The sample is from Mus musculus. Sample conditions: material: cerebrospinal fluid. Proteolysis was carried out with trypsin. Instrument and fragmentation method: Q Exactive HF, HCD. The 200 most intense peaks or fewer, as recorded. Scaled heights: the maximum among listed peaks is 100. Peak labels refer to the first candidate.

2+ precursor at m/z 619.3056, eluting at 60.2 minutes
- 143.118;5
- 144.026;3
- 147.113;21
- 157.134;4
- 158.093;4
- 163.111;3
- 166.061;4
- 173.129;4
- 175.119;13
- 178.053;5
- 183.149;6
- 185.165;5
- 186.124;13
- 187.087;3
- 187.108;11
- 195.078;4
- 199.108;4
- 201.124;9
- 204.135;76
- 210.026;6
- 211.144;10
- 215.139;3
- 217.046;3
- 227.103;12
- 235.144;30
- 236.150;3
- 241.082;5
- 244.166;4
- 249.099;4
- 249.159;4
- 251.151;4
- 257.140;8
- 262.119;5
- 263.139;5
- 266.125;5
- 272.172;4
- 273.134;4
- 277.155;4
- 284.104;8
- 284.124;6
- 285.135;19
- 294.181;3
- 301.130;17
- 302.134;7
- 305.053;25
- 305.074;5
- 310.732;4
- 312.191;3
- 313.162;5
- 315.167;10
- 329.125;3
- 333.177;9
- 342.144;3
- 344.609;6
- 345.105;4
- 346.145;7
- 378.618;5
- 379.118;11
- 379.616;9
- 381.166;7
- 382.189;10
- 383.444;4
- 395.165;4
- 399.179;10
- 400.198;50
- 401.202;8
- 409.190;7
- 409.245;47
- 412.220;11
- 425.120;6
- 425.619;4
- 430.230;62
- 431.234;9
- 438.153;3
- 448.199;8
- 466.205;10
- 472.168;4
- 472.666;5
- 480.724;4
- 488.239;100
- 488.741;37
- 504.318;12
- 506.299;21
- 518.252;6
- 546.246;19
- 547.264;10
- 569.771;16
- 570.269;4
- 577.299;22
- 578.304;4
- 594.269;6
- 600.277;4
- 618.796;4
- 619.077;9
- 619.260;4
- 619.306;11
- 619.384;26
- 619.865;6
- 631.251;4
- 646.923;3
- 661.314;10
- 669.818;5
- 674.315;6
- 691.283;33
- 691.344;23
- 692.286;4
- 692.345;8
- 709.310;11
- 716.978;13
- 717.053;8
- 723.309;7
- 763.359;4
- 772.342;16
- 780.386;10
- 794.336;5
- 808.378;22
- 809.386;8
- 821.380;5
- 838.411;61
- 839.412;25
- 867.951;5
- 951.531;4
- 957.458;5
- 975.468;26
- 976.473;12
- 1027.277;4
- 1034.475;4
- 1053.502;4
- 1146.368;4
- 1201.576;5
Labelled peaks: y1 147.11 | y2 204.14 | y3 333.18 | y4 430.23 | y5 577.30 | y6 691.34 | y7 838.41 | y8 975.47 | y8^2+ 488.24 | y9^2+ 569.77 | b2 263.14 | b3 400.20 | b4 547.26 | b5 661.31 | b6 808.38 | b8 1034.48 | b9^2+ 546.25 | y2-H2O 186.12 | y2-NH3 187.11 | y3-H2O 315.17 | y4-H2O 412.22 | y6-NH3 674.32 | y7-NH3 821.38 | y8-H2O 957.46 | b3-H2O 382.19 | a2 235.14 | a6 780.39 | p^2+ 619.31 | internal PE-CO 199.11 | internal PE 227.10 | internal HF-CO 257.14 | internal FN 262.12 | internal YH-CO 273.13 | internal PEG 284.12 | internal HF 285.14 | internal YH 301.13 | internal HFN 399.18 | internal FNF 409.19 | internal YHF 448.20 | a2 isotope 236.15 | internal YH isotope 302.13 | b3 isotope 401.20 | y4 isotope 431.23 | y8^2+ isotope 488.74 | y9^2+ isotope 570.27 | y5 isotope 578.30 | y6 isotope 692.35 | b6 isotope 809.39 | y7 isotope 839.41 | y8 isotope 976.47
Proposed sequence: VYHFNFPEGK, probability 0.99
Explained intensity: 61%
Bond coverage: 9 of 9
Organism: Mus musculus
Measured neutral mass: 1236.597 Da
Order not shown by the fragments: none